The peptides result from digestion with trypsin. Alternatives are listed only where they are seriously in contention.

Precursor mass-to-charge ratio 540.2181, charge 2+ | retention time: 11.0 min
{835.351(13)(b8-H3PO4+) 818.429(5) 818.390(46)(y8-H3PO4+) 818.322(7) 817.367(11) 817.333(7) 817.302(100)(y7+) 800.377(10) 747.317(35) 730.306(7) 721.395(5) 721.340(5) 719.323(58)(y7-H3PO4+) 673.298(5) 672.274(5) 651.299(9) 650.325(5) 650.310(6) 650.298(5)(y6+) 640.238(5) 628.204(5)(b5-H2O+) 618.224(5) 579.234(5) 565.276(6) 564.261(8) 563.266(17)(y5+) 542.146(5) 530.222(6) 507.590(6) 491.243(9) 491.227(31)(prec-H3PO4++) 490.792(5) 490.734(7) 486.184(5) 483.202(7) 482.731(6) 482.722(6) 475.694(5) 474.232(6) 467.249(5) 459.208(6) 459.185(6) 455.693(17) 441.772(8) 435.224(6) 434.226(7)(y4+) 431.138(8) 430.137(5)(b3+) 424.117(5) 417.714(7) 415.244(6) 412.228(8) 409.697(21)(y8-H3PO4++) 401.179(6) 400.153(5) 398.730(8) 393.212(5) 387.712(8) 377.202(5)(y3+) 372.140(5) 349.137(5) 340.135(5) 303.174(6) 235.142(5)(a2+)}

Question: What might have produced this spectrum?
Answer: YVS[Phospho]SEGTEK [98%]

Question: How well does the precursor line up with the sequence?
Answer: Since the calculated m/z is 540.2183, the error works out to -0.3 ppm.

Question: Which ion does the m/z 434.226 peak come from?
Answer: The m/z 434.226 peak is y4+, meaning the last 4 residues (GTEK), charge 1+.

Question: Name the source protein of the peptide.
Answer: Ankyrin-2 (ANK2, Q01484), residues 3907 to 3915.

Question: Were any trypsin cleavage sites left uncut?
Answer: No, none.